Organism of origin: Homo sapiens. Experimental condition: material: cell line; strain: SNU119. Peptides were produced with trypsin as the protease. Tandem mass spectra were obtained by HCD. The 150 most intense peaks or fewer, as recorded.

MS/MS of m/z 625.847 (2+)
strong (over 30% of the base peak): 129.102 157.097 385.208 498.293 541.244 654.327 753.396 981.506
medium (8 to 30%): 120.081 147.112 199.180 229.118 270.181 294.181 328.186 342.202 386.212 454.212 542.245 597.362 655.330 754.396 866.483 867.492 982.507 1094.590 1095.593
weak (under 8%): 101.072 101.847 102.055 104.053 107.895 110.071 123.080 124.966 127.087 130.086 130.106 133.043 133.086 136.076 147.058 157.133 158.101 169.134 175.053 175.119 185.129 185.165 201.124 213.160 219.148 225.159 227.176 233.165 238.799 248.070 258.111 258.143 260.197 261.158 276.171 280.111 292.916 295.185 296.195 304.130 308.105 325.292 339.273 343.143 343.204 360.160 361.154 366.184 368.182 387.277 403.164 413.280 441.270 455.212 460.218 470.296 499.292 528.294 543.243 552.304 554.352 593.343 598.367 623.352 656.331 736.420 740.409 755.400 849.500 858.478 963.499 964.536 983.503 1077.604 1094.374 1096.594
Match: [+43.0058]-ILDLVISC[+57.0215]FK (firm, 99%)
Mods: carbamylation on the N-terminus and carbamidomethylation on C8
Cleavages seen: 9 of 9
Source protein: Histidine--tRNA ligase, mitochondrial (HARS2, P49590)
Taxon: Homo sapiens
Peak annotations: a1 (129.102), b1 (157.097), b3 (385.208), y5 (654.327), y4 (541.244), y6 (753.396), y8 (981.506), b4 (498.293), internal-LDL (342.202), y9 (1094.590), y3 (454.212), y7 (866.483), b2 (270.181), y6 13C (754.396), immonium F (120.081), y8 13C (982.507), y2 (294.181), y5 13C (655.330), y9 13C (1095.593), y1 (147.112), y4 13C (542.245), y7 13C (867.492), b5 (597.362), internal-LD (229.118), b3 13C (386.212), internal-DLV (328.186), internal-IS (201.124), internal-SC[+57.0215] (248.070), y1-NH3 (130.086), a1 13C (130.106), b4 13C (499.292), b1 13C (158.101), internal-LDLV (441.270), internal-LV (213.160), y8 13C2 (983.503), internal-ISC[+57.0215] (361.154), a4 (470.296), y2-H2O (276.171), internal-ISC[+57.0215]-H2O (343.143), internal-LV-CO (185.165), immonium C(cam) (133.043), b5 13C (598.367), internal-LDL 13C (343.204), y6 13C2 (755.400), y5 13C2 (656.331), y3 13C (455.212), internal-C[+57.0215]F-CO (280.111), y9 13C2 (1096.594), y8-H2O (963.499), y2 13C (295.185), internal-C[+57.0215]F (308.105)